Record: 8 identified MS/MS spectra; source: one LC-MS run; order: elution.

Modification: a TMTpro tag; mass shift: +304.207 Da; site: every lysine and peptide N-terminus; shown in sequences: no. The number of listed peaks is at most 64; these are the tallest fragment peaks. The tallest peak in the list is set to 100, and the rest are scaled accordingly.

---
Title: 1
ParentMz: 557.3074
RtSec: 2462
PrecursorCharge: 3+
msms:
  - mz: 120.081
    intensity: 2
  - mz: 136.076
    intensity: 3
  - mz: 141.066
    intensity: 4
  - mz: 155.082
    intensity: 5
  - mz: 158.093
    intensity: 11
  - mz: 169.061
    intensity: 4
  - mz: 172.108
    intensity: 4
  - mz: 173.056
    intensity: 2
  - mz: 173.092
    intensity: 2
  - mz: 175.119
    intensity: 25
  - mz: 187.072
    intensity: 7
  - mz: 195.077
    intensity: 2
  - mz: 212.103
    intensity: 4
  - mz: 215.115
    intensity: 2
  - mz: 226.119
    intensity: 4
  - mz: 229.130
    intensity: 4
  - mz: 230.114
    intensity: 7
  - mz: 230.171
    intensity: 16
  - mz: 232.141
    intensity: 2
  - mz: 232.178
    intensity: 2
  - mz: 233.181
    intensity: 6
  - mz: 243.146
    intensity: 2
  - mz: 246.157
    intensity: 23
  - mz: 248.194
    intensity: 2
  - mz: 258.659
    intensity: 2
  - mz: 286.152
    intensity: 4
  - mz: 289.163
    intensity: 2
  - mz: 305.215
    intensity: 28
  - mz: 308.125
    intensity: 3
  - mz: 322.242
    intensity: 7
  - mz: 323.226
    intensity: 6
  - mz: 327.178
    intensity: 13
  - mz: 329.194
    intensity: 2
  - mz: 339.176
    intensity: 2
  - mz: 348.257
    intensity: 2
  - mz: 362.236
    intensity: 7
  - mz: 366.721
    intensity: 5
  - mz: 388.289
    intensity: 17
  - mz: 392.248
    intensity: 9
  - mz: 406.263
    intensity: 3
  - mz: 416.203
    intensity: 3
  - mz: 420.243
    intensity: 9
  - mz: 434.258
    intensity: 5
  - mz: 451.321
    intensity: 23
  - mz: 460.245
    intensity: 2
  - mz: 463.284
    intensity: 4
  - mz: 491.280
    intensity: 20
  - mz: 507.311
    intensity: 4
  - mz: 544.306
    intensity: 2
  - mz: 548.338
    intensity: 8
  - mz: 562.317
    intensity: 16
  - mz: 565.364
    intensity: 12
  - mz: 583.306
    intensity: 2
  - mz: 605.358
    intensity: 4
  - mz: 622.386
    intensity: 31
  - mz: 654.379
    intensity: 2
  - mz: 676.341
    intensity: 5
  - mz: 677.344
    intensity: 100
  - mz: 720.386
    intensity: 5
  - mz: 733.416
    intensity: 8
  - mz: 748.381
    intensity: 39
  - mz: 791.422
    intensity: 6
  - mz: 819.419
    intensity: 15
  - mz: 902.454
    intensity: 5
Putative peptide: GEADAATQGNK
Estimated probability: 99%
Molecular formula: C57[13C]14H118N16[15N]4O25
Monoisotopic mass: 1668.8928 Da
Share of listed intensity explained: 61%
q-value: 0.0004
Source protein: Regulatory factor X5 (Rfx5, A0ABK0L0N8)
Organism: Rattus norvegicus
Precursor neutral mass: 1668.900 Da
Ion assignments: 677.344 (b4); 748.381 (b5); 622.386 (y3); 305.215 (whole tag); 451.321 (y1); 491.280 (b2); 562.317 (b3); 819.419 (b6); 565.364 (y2); 548.338 (y2-NH3); 733.416 (y4-NH3); 362.236 (b1); 230.114 (internal TQ); 187.072 (internal AD); 791.422 (a6); 155.082 (internal AT-H2O); 720.386 (a5); 902.454 (b7-H2O); 605.358 (y3-NH3); 212.103 (internal TQ-H2O); 463.284 (a2); 173.092 (internal AT); 544.306 (b3-H2O)

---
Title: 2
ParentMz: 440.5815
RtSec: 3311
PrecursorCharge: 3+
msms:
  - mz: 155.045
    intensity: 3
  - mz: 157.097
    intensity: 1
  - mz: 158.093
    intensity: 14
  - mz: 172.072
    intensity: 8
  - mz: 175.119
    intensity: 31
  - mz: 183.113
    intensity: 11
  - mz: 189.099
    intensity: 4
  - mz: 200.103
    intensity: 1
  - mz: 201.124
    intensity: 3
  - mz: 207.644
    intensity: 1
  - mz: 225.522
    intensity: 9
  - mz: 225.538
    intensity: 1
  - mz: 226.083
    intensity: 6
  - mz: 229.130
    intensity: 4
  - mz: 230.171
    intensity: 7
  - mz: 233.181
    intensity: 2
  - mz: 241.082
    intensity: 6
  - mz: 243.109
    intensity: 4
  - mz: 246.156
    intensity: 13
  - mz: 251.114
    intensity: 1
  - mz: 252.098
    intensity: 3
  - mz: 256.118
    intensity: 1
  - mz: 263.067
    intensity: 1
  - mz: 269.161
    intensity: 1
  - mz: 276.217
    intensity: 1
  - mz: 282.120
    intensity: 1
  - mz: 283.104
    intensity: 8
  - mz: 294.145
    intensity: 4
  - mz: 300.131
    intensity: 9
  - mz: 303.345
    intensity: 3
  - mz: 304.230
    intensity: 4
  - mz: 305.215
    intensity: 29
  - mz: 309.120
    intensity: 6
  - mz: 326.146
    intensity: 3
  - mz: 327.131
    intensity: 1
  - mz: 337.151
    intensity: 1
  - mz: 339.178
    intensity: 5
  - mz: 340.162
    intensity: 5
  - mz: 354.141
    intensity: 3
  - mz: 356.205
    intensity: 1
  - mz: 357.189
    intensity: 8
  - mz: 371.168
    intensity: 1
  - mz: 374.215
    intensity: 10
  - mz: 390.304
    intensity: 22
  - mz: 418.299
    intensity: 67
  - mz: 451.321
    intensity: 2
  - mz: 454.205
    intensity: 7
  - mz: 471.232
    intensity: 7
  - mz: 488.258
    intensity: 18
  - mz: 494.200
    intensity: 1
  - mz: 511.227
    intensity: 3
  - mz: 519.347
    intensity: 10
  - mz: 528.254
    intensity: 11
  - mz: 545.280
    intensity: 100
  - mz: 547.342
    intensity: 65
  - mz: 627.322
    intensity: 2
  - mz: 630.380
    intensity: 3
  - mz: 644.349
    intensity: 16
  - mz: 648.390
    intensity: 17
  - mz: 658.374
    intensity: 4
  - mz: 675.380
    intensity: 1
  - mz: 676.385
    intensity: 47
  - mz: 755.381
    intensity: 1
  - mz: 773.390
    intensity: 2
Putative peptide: LEEVGNQAR
Estimated probability: 99%
Molecular formula: C49[13C]7H95N15[15N]2O19
Monoisotopic mass: 1318.7166 Da
Share of listed intensity explained: 81%
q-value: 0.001
Precursor neutral mass: 1318.723 Da
Ion assignments: 545.280 (y5); 418.299 (b1); 547.342 (b2); 676.385 (b3); 175.119 (y1); 305.215 (whole tag); 390.304 (a1); 488.258 (y4); 648.390 (a3); 644.349 (y6); 158.093 (y1-NH3); 246.156 (y2); 528.254 (y5-NH3); 519.347 (a2); 374.215 (y3); 300.131 (internal GNQ); 357.189 (y3-NH3); 172.072 (internal GN); 471.232 (y4-NH3); 658.374 (b3-H2O); 243.109 (internal NQ); 229.130 (y2-NH3); 773.390 (y7); 627.322 (y6-NH3); 200.103 (internal QA); 371.168 (internal GNQA); 755.381 (y7-H2O); 356.205 (y3-H2O); 157.097 (internal VG)

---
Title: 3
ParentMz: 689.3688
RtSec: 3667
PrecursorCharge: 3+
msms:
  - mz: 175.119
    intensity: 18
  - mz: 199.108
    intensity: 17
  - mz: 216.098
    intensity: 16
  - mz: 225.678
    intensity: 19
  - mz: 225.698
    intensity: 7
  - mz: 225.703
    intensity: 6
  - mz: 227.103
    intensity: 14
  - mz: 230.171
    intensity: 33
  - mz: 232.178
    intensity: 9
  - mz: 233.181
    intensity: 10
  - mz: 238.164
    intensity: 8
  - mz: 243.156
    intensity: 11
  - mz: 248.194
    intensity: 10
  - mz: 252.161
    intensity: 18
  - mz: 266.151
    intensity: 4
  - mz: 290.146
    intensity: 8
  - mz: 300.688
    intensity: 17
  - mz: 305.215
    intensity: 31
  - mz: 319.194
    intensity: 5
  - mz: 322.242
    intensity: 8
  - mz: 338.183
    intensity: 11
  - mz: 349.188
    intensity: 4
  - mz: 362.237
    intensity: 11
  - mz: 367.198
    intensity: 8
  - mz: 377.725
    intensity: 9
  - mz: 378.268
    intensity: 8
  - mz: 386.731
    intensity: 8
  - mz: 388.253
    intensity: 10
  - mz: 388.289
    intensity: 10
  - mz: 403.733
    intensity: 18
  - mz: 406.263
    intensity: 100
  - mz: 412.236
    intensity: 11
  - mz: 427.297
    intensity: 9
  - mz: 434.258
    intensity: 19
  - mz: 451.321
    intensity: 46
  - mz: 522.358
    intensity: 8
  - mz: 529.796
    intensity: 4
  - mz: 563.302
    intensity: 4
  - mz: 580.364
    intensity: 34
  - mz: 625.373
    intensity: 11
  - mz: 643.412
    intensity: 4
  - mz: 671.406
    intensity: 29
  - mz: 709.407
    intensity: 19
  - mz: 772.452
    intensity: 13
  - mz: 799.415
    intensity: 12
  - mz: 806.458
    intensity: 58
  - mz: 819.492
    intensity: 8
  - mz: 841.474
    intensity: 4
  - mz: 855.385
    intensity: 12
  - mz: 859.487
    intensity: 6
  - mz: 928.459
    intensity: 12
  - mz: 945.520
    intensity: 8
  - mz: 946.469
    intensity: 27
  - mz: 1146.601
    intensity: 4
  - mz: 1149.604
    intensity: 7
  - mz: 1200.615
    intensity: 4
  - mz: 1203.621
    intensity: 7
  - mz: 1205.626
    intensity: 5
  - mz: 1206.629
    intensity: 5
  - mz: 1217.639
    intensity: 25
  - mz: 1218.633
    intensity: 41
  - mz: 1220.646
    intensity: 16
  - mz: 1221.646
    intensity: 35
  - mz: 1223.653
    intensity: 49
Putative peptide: TPPATSQASDPEEK
Estimated probability: 99%
Molecular formula: C76[13C]14H146N18[15N]4O32
Monoisotopic mass: 2065.0825 Da
Share of listed intensity explained: 37%
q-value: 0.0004
Source protein: Purkinje cell protein 4-like 1 (Pcp4l1, A0A8I6AUS6)
Organism: Rattus norvegicus
Precursor neutral mass: 2065.085 Da
Ion assignments: 406.263 (b1); 806.458 (y4); 451.321 (y1); 580.364 (y2); 305.215 (whole tag); 671.406 (b4); 709.407 (y3); 403.733 (y4++); 772.452 (b5); 378.268 (a1); 367.198 (internal PPAT); 859.487 (b6); 266.151 (internal PPA); 643.412 (a4); 841.474 (b6-H2O)

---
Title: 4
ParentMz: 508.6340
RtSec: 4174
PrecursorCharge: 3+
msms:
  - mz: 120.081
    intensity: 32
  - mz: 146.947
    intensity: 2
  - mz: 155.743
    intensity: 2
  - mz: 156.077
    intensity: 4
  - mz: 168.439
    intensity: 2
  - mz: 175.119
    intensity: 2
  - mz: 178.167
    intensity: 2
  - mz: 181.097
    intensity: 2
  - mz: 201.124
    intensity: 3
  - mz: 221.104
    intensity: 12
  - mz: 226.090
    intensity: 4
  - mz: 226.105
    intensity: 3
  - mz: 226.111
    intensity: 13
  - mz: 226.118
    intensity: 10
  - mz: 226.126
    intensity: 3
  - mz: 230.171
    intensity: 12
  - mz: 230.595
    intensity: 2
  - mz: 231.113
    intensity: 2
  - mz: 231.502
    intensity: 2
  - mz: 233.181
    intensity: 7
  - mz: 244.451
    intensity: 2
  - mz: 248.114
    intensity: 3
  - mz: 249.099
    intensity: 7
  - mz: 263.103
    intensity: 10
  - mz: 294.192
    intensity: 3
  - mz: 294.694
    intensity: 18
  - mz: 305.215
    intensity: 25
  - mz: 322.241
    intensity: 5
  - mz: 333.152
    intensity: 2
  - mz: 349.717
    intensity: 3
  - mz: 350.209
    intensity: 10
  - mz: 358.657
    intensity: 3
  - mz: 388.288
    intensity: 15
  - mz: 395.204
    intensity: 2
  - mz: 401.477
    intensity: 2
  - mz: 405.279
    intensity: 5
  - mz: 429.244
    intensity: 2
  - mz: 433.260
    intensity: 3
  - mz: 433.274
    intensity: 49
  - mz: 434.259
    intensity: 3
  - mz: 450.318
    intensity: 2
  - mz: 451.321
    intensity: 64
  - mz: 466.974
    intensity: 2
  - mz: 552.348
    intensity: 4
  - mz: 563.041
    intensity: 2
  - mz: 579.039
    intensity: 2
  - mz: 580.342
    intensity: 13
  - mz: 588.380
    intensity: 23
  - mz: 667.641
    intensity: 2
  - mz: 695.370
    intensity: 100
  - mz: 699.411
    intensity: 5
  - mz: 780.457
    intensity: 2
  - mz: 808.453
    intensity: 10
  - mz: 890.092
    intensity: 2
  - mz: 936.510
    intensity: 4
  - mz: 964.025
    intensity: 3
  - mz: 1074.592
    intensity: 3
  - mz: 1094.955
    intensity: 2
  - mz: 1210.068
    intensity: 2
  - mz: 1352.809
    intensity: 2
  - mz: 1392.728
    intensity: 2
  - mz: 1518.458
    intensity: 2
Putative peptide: QFDIQHK
Estimated probability: 95%
Molecular formula: C57[13C]14H112N14[15N]4O18
Monoisotopic mass: 1522.8753 Da
Share of listed intensity explained: 69%
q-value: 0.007
Precursor neutral mass: 1522.880 Da
Ion assignments: 695.370 (b3); 451.321 (y1); 433.274 (b1); 120.081 (imm. F); 305.215 (whole tag); 588.380 (y2); 294.694 (y2++); 580.342 (b2); 350.209 (y3-NH3++); 263.103 (internal FD); 808.453 (b4); 405.279 (a1); 699.411 (y3-NH3); 552.348 (a2); 936.510 (b5); 1074.592 (y6-NH3); 780.457 (a4)

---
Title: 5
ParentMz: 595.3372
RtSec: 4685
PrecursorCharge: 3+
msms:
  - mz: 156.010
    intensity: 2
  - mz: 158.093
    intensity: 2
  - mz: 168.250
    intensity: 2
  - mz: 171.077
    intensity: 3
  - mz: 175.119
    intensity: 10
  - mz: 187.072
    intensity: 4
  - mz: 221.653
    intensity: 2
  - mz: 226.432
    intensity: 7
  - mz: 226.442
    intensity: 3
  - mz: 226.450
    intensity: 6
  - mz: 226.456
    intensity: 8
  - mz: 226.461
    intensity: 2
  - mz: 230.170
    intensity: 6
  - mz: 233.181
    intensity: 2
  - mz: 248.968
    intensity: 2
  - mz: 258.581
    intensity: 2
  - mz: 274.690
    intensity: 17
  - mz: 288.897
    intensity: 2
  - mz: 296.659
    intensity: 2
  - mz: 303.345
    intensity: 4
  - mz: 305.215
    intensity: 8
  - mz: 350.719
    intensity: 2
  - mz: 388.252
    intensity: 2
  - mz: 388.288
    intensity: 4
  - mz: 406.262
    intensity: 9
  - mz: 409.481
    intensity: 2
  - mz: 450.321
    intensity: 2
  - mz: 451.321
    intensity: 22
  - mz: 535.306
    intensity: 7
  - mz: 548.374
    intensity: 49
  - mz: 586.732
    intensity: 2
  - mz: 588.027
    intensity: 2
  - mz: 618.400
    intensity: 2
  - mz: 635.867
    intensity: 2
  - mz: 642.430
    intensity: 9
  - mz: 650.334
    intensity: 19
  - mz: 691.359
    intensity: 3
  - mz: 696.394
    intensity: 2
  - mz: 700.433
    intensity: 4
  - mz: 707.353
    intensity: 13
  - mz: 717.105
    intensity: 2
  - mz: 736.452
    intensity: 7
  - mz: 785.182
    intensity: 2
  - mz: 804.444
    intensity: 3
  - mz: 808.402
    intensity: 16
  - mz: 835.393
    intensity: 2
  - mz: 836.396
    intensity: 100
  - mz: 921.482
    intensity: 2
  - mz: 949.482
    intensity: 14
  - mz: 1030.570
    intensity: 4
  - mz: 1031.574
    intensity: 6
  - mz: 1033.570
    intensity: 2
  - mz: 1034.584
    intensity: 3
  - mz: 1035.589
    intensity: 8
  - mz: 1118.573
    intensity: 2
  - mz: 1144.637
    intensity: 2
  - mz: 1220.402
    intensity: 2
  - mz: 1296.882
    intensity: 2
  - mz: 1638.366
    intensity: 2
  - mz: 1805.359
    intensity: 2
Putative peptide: TEDGEIVSTPK
Estimated probability: 99%
Molecular formula: C65[13C]14H132N14[15N]4O27
Monoisotopic mass: 1782.9860 Da
Share of listed intensity explained: 67%
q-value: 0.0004
Source protein: Nucleoporin 160 (Nup160, D3ZBL6)
Organism: Rattus norvegicus
Precursor neutral mass: 1782.990 Da
Ion assignments: 836.396 (b5); 548.374 (y2); 451.321 (y1); 650.334 (b3); 274.690 (y2++); 808.402 (a5); 949.482 (b6); 707.353 (b4); 406.262 (b1); 305.215 (whole tag); 736.452 (y4); 535.306 (b2); 187.072 (internal GE); 921.482 (a6)

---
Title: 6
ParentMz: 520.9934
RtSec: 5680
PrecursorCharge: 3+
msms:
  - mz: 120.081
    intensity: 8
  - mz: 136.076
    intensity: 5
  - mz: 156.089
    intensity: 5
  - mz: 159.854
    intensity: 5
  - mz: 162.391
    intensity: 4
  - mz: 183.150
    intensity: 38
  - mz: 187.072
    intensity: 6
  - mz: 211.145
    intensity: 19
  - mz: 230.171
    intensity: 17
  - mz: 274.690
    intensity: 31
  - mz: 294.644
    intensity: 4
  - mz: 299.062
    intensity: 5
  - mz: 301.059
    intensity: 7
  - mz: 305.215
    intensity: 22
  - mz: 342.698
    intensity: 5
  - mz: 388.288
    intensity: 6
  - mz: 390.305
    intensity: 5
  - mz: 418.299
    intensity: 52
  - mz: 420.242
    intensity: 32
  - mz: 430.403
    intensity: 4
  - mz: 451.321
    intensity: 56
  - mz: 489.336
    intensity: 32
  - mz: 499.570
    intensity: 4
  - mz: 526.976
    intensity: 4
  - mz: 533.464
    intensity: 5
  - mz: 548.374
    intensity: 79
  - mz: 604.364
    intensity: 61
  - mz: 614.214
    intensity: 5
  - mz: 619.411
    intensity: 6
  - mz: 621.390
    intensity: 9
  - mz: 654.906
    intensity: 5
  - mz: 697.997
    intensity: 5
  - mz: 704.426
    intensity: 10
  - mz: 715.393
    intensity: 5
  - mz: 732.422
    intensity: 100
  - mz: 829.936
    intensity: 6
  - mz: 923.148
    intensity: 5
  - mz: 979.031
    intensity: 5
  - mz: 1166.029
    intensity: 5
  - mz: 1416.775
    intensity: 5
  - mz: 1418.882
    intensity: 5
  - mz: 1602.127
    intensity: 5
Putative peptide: LADQPLAPK
Estimated probability: 99%
Molecular formula: C59[13C]14H123N13[15N]4O19
Monoisotopic mass: 1559.9532 Da
Share of listed intensity explained: 74%
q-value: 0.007
Source protein: Ubiquitin-like 7 (Ubl7, A0A8I5ZWS3)
Organism: Rattus norvegicus
Precursor neutral mass: 1559.958 Da
Ion assignments: 732.422 (b4); 548.374 (y2); 604.364 (b3); 451.321 (y1); 418.299 (b1); 183.150 (internal PL-CO); 489.336 (b2); 274.690 (y2++); 305.215 (whole tag); 211.145 (internal PL); 704.426 (a4); 187.072 (internal AD); 619.411 (y3); 390.305 (a1); 715.393 (b4-NH3)

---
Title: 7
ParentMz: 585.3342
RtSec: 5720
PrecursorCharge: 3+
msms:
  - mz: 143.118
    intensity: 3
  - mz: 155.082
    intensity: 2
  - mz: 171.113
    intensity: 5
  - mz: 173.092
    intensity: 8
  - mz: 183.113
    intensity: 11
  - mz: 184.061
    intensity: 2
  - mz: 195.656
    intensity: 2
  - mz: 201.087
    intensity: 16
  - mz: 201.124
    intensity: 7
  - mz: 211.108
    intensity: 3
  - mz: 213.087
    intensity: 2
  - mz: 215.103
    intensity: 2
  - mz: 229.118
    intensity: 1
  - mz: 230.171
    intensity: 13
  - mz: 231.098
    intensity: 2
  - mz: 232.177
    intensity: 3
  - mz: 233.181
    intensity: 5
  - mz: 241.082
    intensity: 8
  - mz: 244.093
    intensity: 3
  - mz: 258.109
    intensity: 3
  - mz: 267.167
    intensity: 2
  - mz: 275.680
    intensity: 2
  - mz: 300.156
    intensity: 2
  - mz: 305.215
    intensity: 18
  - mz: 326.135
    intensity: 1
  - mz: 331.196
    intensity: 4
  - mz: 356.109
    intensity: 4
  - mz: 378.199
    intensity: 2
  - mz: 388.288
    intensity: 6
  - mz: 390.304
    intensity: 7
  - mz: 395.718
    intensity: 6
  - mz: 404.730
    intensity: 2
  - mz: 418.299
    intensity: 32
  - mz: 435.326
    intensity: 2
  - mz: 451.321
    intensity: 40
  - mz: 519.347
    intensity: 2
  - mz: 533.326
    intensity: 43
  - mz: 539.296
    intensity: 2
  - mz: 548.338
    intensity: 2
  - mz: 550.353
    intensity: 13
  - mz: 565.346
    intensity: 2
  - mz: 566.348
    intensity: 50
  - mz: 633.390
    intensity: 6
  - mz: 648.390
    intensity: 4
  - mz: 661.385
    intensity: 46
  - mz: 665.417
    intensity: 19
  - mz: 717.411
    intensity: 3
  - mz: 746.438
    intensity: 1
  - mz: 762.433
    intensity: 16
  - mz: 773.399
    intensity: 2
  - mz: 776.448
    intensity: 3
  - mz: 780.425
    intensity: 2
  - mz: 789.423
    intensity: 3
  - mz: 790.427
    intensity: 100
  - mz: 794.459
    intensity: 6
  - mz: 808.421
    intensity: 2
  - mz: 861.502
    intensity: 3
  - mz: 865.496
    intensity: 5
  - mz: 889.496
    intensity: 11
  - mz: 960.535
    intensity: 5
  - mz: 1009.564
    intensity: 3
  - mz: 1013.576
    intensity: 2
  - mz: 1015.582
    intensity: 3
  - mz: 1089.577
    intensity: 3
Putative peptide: LDQEVAEVDK
Estimated probability: 99%
Molecular formula: C64[13C]14H130N14[15N]4O26
Monoisotopic mass: 1752.9755 Da
Share of listed intensity explained: 80%
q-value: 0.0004
Source protein: Tumor susceptibility gene 101 protein (Tsg101, Q6IRE4)
Organism: Rattus norvegicus
Precursor neutral mass: 1752.981 Da
Ion assignments: 790.427 (b4); 566.348 (y2); 661.385 (b3); 533.326 (b2); 451.321 (y1); 418.299 (b1); 665.417 (y3); 305.215 (whole tag); 762.433 (a4); 201.087 (internal AE); 889.496 (b5); 173.092 (internal AE-CO); 201.124 (internal EV-CO); 390.304 (a1); 633.390 (a3); 794.459 (y4); 960.535 (b6); 171.113 (internal VA); 865.496 (y5); 648.390 (y3-NH3); 143.118 (internal VA-CO); 861.502 (a5); 244.093 (internal DQ); 211.108 (internal EV-H2O); 258.109 (internal QE); 776.448 (y4-H2O); 1089.577 (b7); 773.399 (b4-NH3); 300.156 (internal EVA); 548.338 (y2-H2O); 215.103 (internal VD); 229.118 (internal EV)

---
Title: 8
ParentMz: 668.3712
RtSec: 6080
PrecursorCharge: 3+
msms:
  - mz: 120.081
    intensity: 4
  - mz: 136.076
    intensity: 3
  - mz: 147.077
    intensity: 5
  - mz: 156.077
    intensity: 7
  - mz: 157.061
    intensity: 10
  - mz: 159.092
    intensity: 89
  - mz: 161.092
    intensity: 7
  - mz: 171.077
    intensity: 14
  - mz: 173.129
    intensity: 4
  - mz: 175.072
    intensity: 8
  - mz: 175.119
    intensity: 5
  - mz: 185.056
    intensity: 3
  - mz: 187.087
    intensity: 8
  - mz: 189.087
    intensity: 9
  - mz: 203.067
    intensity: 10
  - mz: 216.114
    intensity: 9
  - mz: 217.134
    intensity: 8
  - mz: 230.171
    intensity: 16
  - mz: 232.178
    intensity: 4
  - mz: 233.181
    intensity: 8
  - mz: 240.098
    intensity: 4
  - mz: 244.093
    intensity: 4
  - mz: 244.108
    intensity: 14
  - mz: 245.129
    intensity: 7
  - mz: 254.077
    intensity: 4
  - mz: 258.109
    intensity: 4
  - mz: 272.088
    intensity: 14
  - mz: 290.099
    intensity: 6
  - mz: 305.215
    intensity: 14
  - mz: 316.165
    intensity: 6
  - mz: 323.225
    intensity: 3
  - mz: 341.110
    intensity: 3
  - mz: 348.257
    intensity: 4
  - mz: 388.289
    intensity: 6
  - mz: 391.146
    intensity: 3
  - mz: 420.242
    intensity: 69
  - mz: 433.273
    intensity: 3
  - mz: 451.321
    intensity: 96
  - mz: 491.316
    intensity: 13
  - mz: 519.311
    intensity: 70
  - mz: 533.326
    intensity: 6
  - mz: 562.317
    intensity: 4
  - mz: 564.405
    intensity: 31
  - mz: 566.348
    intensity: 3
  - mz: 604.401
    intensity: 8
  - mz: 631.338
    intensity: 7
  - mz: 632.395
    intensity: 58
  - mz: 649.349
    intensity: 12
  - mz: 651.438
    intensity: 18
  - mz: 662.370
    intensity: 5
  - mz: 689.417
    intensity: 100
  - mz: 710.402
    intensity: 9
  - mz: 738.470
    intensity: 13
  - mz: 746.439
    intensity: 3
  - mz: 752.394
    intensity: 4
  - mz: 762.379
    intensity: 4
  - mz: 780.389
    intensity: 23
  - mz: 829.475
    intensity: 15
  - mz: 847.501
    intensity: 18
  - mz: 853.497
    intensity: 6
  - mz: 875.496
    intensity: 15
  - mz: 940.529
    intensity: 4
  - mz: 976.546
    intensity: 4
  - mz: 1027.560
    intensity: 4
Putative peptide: DVIGWTSSDSSLK
Estimated probability: 99%
Molecular formula: C76[13C]14H145N17[15N]4O29
Monoisotopic mass: 2002.0868 Da
Share of listed intensity explained: 78%
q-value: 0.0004
Precursor neutral mass: 2002.092 Da
Ion assignments: 689.417 (b4); 451.321 (y1); 159.092 (imm. W); 519.311 (b2); 420.242 (b1); 632.395 (b3); 564.405 (y2); 847.501 (a5); 651.438 (y3); 875.496 (b5); 305.215 (whole tag); 171.077 (internal TS-H2O); 272.088 (internal SSD-H2O); 244.108 (internal GW); 738.470 (y4); 491.316 (a2); 203.067 (internal SD); 157.061 (internal SS-H2O); 216.114 (internal GW-CO); 189.087 (internal TS); 175.072 (internal SS); 604.401 (a3); 161.092 (internal TS-CO); 290.099 (internal SSD); 853.497 (y5); 147.077 (internal SS-CO); 662.370 (parent-H2O+++); 940.529 (y6); 976.546 (b6); 1027.560 (y7); 391.146 (internal TSSD); 185.056 (internal SD-H2O)

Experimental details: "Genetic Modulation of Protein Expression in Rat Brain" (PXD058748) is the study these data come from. The analysed material came from Rattus norvegicus. Sample conditions: material: whole brain. Proteins were proteolysed with trypsin. Fragmentation was carried out by HCD, with Orbitrap Fusion as the instrument.